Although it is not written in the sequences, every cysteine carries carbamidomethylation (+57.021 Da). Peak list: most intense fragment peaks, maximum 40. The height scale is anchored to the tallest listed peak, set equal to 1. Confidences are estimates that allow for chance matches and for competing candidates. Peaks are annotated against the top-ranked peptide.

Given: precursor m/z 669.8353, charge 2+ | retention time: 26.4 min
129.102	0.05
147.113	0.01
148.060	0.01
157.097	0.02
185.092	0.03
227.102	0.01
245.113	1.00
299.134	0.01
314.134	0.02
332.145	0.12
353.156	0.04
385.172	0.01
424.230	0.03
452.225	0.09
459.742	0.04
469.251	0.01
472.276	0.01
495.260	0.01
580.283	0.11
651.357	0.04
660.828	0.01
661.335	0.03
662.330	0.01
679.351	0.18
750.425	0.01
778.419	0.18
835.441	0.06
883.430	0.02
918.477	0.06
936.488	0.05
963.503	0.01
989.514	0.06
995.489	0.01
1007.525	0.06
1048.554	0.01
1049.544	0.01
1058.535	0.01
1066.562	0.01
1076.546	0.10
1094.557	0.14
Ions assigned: y1 +E (148.060), y2 +P (245.113), y3 +S (332.145), b4 (353.156), b5 +V (452.225), b6 +Q (580.283), b7 +V (679.351), b8 +V (778.419), b9 +G (835.441), b10 +T (936.488), b11 +A (1007.525), b12 +S (1094.557), y2-H2O (227.102), y3-H2O (314.134), y4-H2O (385.172), b7-NH3 (662.330), b10-H2O (918.477), b10-H2O++ (459.742), b11-H2O (989.514), b11-H2O++ (495.260), b12-H2O (1076.546), a5 (424.230), a7 (651.357), a8 (750.425), a12 (1066.562), precursor-H2O++ (660.828), VG-CO internal (129.102), VG internal (157.097), SP internal (185.092)
Rank 1: AGSHVQVVGTASPE
ID confidence: confident
Modifications: none | Chemical formula: C56H91N17O21 | Bond coverage: 10 of 13 | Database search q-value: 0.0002 | Precursor neutral mass: 1337.656 Da

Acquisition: organism=Prevotella intermedia ATCC 25611 = DSM 20706. Sample conditions: strain: ATCC 25611. Proteolytic enzyme: trypsin. For these measurements the instrument was Orbitrap Fusion Lumos.